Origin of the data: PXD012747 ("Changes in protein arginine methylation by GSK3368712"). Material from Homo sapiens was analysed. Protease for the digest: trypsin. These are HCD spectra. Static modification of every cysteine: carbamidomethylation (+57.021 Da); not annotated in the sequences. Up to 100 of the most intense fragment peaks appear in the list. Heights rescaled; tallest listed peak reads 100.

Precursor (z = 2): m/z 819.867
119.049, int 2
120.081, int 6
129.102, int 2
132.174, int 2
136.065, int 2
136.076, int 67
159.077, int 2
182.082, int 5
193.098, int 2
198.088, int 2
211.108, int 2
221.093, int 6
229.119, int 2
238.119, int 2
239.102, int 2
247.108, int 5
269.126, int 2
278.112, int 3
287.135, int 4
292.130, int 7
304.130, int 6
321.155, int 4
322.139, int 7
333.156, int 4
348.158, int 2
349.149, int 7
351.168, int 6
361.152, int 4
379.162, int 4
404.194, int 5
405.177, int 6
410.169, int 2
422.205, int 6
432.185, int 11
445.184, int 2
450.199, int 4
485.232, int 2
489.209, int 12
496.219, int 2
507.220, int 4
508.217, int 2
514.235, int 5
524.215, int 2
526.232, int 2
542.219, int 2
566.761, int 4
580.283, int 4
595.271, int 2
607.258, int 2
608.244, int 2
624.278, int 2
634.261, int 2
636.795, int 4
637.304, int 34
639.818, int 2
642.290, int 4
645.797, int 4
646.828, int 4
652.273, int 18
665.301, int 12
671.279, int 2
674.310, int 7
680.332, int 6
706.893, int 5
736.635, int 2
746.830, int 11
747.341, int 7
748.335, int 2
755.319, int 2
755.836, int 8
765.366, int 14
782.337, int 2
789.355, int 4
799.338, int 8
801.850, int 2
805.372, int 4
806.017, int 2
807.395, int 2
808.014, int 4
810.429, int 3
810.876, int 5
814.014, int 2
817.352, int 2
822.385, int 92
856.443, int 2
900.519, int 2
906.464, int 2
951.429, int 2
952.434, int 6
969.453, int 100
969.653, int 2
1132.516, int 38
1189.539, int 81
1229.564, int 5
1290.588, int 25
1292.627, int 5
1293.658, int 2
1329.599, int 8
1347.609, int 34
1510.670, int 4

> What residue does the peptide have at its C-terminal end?
Tyrosine, Y.

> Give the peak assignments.
182.082 y1, 239.102 y2, 410.169 y5, 580.283 y6, 637.304 y7, 765.366 y8, 822.385 y9, 969.453 y10, 485.232 y10^2+, 1132.516 y11, 566.761 y11^2+, 1189.539 y12, 595.271 y12^2+, 1290.588 y13, 645.797 y13^2+, 1347.609 y14, 674.310 y14^2+, 1510.670 y15, 755.836 y15^2+, 292.130 b3, 349.149 b4, 450.199 b5, 507.220 b6, 817.352 b8, 1229.564 b12, 221.093 y2-18, 278.112 y3-18, 748.335 y8-17, 952.434 y10-17, 636.795 y13-18^2+, 1329.599 y14-18, 665.301 y14-18^2+, 746.830 y15-18^2+, 432.185 b5-18, 489.209 b6-18, 652.273 b7-18, 799.338 b8-18, 321.155 a4, 422.205 a5, 789.355 a8, 159.077 int. GT, 304.130 int. YGT-18, 322.139 int. YGT, 333.156 int. FGQ, 379.162 int. YGTG, 496.219 int. YFGQ, 120.081 Imm-F, 136.076 Imm-Y

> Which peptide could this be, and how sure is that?
* GAYGTGYFGQGR[Methyl]GGGGY, probability 99%

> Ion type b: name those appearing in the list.
b3, b4, b5, b6, b8 and b12.

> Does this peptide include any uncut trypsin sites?
No missed sites.

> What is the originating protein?
ATP-dependent RNA helicase A (DHX9, Q08211), residues 1254 to 1270.